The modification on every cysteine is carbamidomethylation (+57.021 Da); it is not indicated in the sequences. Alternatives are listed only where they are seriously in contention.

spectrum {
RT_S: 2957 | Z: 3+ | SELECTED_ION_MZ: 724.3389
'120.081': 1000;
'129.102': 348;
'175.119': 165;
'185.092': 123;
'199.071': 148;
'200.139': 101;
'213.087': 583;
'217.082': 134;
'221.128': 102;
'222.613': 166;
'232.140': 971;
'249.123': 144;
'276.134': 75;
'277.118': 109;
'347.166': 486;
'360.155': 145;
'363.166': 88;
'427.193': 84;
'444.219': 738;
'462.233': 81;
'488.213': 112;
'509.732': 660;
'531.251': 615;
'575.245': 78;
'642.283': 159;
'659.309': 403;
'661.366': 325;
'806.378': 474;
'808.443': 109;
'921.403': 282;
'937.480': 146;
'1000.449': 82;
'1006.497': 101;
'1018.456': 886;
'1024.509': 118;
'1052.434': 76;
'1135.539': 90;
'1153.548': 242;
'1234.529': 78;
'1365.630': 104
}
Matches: {"AKTFNVFESEPDFQSPN[Deamidated]GR": 0.98}
Explained intensity: 95%
Backbone bonds with an ion: 13 of 18
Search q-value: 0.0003
Residues the ladder does not order: A1-K2, T3-V6, F7-E8
Annotation:
120.081: Imm-F
232.140: y2
1018.456: y9
444.219: y4
509.732: y9²⁺
531.251: y5
213.087: internal-PD
347.166: y3
806.378: y7
659.309: y6
661.366: b6
921.403: y8
1153.548: b10
222.613: y4²⁺
175.119: y1
642.283: y6-NH3
199.071: internal-ES-H2O
937.480: b8
360.155: internal-PDF
249.123: internal-TF
217.082: internal-ES
185.092: internal-SP
1024.509: b9
488.213: internal-PDFQ
277.118: internal-FE
1365.630: b12
221.128: internal-TF-CO
1006.497: b9-H2O
200.139: b2
1135.539: b10-H2O
363.166: internal-TFN
427.193: y4-NH3
1000.449: y9-H2O
462.233: internal-TFNV
1234.529: y11
575.245: internal-PDFQS
276.134: internal-FQ

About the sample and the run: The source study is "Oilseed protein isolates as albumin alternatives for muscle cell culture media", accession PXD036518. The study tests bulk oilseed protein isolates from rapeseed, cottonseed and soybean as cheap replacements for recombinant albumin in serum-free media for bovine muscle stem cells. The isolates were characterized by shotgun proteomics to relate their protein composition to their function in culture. Sample details: organism: Brassica napus; material: rapeseed protein isolate; extract: alkaline extraction, acid precipitation, soluble at pH 7.2, ultrafiltration 3 kDa. Proteins were digested with trypsin. Tandem mass spectra were obtained on Orbitrap Exploris 480 by means of HCD fragmentation.